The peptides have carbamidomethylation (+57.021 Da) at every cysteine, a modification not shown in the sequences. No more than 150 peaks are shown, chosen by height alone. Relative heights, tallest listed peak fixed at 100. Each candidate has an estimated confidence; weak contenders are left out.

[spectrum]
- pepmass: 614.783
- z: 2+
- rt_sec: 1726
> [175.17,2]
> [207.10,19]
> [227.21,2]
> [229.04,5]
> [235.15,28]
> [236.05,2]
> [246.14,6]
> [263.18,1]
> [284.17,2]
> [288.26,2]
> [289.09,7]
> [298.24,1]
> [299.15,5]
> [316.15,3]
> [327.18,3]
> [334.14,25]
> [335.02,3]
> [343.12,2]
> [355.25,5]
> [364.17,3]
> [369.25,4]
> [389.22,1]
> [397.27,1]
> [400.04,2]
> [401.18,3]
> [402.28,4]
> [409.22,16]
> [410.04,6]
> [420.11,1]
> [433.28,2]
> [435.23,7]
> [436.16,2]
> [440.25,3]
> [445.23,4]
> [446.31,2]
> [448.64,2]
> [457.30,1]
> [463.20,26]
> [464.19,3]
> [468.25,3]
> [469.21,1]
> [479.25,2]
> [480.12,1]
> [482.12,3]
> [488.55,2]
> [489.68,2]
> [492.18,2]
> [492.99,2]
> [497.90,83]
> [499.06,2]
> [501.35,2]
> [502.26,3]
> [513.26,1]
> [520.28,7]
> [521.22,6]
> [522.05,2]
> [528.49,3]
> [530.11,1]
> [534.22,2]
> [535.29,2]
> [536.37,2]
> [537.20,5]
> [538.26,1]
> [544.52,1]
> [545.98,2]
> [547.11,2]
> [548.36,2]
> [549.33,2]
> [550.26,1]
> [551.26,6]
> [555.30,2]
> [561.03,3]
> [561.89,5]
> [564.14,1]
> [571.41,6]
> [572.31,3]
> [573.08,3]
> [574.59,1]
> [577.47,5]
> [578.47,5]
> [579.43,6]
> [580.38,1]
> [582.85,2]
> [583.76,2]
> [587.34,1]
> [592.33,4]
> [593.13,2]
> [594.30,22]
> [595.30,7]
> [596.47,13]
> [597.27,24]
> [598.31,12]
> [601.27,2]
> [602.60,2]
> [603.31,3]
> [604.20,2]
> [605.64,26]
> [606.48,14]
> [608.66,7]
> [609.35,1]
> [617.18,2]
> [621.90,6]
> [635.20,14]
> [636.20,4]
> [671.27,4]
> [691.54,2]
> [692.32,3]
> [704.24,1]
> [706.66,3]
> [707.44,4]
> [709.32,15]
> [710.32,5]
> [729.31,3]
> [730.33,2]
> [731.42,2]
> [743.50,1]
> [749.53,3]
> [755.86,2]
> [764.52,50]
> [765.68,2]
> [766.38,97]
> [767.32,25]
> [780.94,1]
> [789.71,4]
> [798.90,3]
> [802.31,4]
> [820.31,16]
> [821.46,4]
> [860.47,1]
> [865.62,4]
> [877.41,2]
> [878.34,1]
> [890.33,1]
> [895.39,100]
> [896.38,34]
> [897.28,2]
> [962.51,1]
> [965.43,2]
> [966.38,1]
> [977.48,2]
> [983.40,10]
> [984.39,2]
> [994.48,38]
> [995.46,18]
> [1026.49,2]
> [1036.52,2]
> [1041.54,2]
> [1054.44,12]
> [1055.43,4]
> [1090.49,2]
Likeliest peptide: AYVEGDGQYAR
Probability correct: 99%
Modifications: none | Monoisotopic mass: 1227.5520 Da | Explained intensity: 64% | Species: Escherichia coli | Precursor neutral mass: 1227.551 Da | Specificity: one end was not made by the enzyme
Interpreted peaks: 175.17 [y1], 207.10 [a2], 235.15 [b2], 246.14 [y2], 316.15 [b3-H2O], 334.14 [b3], 409.22 [y3], 410.04 [y3 iso1], 435.23 [a4], 445.23 [b4-H2O], 463.20 [b4], 464.19 [b4 iso1], 497.90 [y9++], 502.26 [b5-H2O], 537.20 [y4], 538.26 [y4 iso1], 594.30 [y5], 595.30 [y5 iso1], 605.64 [p-H2O++], 635.20 [b6], 636.20 [b6 iso1], 709.32 [y6], 710.32 [y6 iso1], 766.38 [y7], 767.32 [y7 iso1], 802.31 [b8-H2O], 820.31 [b8], 821.46 [b8 iso1], 877.41 [y8-H2O], 895.39 [y8], 896.38 [y8 iso1], 965.43 [b9-H2O], 983.40 [b9], 984.39 [b9 iso1], 994.48 [y9], 995.46 [y9 iso1], 1054.44 [b10], 1055.43 [b10 iso1]

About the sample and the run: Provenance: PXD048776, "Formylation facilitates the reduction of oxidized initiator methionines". The sample comes from Escherichia coli. Sample details: method: C18 nanoLC, Orbitrap Fusion Lumos, positive mode, DDA CID. Proteolysis: trypsin. Note that fragmentation was by CID. Low-resolution MS/MS; allow 0.5 m/z on fragment masses.